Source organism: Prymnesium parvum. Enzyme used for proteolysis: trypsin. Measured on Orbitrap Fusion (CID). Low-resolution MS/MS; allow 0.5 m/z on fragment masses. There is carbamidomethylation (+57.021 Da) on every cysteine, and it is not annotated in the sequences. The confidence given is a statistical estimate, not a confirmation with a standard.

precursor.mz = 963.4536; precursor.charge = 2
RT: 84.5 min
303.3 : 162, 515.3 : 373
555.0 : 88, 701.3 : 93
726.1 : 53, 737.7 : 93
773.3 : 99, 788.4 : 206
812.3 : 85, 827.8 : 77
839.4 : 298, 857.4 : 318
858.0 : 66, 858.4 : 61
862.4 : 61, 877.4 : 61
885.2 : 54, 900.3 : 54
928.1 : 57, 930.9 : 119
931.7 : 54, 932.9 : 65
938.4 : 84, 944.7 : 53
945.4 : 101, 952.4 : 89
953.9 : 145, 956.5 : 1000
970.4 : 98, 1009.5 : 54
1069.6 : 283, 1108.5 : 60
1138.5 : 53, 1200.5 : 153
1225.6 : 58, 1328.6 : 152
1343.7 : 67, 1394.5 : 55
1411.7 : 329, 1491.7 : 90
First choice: SAIYYQMLPASGEPDQR 99%
Chemical formula: C84H128N22O28S; Calculated monoisotopic mass: 1924.8989 Da; Mass error: -3.3 ppm; Intensity explained: 72%; Backbone bonds with an ion: 10 of 16; From protein: CSC1/OSCA1-like cytosolic domain-containing protein (AB1Y20_010460, A0AB34IPL9); Residues: 303-319; Taxon: Prymnesium parvum; Observed mass: 1924.893 Da
Identified fragments: 956.5 y9 | 515.3 y4 | 1411.7 b13 | 857.4 b7 | 839.4 b7-H2O | 1069.6 y10 | 788.4 y7 | 303.3 y2 | 1200.5 y11 | 1328.6 y12 | 970.4 b8 | 701.3 y6 | 1491.7 y13 | 952.4 b8-H2O | 938.4 y9-H2O | 827.8 y14(2+) | 1225.6 b11 | 1394.5 b13-NH3 | 1138.5 b10